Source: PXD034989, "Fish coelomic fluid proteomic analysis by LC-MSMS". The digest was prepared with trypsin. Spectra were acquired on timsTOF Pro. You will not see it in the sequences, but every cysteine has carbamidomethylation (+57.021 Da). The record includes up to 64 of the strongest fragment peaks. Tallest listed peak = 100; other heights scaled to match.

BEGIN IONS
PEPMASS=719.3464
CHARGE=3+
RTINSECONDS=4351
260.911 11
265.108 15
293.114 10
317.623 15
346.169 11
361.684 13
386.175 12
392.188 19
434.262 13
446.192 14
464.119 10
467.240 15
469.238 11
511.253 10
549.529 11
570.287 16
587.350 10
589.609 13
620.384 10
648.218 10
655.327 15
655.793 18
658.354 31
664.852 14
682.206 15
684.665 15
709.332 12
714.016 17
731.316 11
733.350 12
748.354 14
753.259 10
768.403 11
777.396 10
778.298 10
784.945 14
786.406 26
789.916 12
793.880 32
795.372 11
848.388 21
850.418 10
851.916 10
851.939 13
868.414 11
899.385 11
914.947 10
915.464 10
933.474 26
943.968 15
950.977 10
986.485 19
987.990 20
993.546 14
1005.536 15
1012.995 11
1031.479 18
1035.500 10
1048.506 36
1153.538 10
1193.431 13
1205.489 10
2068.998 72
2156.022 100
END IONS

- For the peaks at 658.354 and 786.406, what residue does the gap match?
  Between the peaks lies a gap of 128.052, matching glutamine (Q), for which the residue mass is 128.059.

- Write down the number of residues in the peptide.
  Residue count: 19.

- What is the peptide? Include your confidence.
  SPSGQIYDFIDFQHSSISK
P(correct): 0.99

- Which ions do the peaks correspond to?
  y(4) 434.262, y(8)^2+ 467.240, b(6) 570.287, y(6) 658.354, b(7) 733.350, y(7)-H2O 768.403, y(7) 786.406, y(13)^2+ 793.880, b(8) 848.388, y(14)^2+ 850.418, y(8)-H2O 915.464, y(8) 933.474, y(17)^2+ 986.485, y(9)-NH3 1031.479, y(9) 1048.506, y(18) 2068.998, parent 2156.022

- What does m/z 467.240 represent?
  Identity of m/z 467.240: y(8)^2+ - the last 8 residues (FQHSSISK), charge 2+.

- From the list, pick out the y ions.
  y4, y6, y7, y8, y9, y13, y14, y17 and y18.

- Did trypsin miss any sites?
  There are none.

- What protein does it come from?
  Chloride channel accessory 1 (A0A8C7NH37, Oncorhynchus mykiss), residues 528 to 546 (other genes whose proteins hold it: 10).